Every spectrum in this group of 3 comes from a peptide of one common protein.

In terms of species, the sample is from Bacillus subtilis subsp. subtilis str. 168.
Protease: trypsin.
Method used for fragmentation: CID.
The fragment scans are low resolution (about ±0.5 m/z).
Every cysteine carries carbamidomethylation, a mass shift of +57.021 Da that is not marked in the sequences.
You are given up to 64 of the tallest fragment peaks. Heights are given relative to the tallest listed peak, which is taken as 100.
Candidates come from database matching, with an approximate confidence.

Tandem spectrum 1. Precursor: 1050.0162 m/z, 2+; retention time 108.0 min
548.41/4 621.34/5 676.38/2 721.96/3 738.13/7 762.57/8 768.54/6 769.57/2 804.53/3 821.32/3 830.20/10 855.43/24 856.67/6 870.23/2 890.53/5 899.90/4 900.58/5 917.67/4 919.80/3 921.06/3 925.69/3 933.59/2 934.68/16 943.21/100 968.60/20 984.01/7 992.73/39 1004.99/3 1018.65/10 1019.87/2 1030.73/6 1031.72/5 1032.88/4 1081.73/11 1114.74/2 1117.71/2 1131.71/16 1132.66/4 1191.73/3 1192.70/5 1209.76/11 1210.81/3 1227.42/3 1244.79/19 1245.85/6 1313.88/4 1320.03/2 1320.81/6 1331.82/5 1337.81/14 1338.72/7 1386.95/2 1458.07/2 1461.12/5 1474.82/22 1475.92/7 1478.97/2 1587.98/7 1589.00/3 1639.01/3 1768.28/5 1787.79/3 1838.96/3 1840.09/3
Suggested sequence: DVPEALHQQILSFCEANK
Probability correct: 99%
Peak annotations: y5 621.34, y6 768.54, y7 855.43, y8 968.60, y9 1081.73, y10 1209.76, y11 1337.81, y12 1474.82, y12^2+ 738.13, y13 1587.98, y14^2+ 830.20, y16^2+ 943.21, y17^2+ 992.73, b7 762.57, b8 890.53, b9 1018.65, b10 1131.71, b11 1244.79, b12 1331.82, b13 1478.97, b14 1639.01, b16 1838.96, y10-H2O 1191.73, y10-NH3 1192.70, y11-NH3 1320.81, b10-NH3 1114.74, b12-H2O 1313.88, y6 iso1 769.57, b10 iso1 1132.66, y10 iso1 1210.81, b11 iso1 1245.85, y11 iso1 1338.72, y12 iso1 1475.92, y13 iso1 1589.00, b16 iso1 1840.09

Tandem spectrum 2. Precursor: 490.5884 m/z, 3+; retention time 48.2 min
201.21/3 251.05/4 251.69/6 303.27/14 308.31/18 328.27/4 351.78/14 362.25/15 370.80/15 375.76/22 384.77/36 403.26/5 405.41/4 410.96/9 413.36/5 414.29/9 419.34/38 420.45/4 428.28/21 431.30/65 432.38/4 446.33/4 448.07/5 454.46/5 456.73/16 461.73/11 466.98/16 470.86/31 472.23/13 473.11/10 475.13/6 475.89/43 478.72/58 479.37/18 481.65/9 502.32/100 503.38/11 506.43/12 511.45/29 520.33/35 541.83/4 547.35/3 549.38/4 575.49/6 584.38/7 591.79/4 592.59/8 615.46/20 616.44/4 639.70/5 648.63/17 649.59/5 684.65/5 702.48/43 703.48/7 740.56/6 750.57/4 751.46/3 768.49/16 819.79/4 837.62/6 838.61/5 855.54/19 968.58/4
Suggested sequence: QEHYPLSLAQQR
Probability correct: 99%
Peak annotations: y2 303.27, y3 431.30, y4 502.32, y4^2+ 251.69, y5 615.46, y5^2+ 308.31, y6 702.48, y6^2+ 351.78, y8^2+ 456.73, b5^2+ 328.27, b6 768.49, b6^2+ 384.77, b7 855.54, b7^2+ 428.28, b8 968.58, b9^2+ 520.33, b10^2+ 584.38, b11^2+ 648.63, y3-H2O 413.36, y3-NH3 414.29, b6-H2O^2+ 375.76, b7-H2O^2+ 419.34, b8-H2O^2+ 475.89, b9-H2O^2+ 511.45, y3 iso1 432.38, y4 iso1 503.38, y5 iso1 616.44, y6 iso1 703.48

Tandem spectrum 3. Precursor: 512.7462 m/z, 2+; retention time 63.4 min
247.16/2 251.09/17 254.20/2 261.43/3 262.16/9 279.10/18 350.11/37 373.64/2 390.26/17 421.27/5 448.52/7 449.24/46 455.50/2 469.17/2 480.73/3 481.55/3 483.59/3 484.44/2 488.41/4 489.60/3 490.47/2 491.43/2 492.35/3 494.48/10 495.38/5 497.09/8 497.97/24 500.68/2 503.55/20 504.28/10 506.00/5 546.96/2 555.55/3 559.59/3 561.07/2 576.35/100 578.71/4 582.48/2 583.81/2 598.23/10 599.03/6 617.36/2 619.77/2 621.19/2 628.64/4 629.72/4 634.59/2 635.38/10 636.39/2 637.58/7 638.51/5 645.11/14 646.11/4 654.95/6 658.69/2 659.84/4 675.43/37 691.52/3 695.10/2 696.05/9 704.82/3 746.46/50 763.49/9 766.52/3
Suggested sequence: DYAVWQSR
Probability correct: 99%
Peak annotations: y2 262.16, y3 390.26, y4 576.35, y5 675.43, y6 746.46, b2 279.10, b3 350.11, b4 449.24, b5 635.38, b6 763.49, b5-H2O 617.36, a2 251.09, a4 421.27, b5 iso1 636.39

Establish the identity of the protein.
Surfactin synthase subunit 1 (srfAA, P27206).